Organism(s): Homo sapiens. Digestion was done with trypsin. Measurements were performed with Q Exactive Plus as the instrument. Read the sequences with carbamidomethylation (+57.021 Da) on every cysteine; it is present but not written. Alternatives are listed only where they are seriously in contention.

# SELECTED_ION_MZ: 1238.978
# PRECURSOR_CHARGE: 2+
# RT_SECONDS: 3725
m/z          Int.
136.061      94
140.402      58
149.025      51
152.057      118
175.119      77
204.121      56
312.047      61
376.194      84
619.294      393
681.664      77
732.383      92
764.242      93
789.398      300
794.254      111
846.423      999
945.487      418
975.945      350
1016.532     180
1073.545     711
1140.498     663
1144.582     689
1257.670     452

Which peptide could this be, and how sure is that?
MES[Phospho]HS[Phospho]EDEDLAGAVGGLGWNSR, almost certain

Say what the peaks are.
[(175.119, "y1"), (376.194, "y3"), (619.294, "y5"), (732.383, "y6"), (789.398, "y7"), (846.423, "y8"), (945.487, "y9"), (1016.532, "y10"), (1073.545, "y11"), (1144.582, "y12"), (1257.670, "y13")]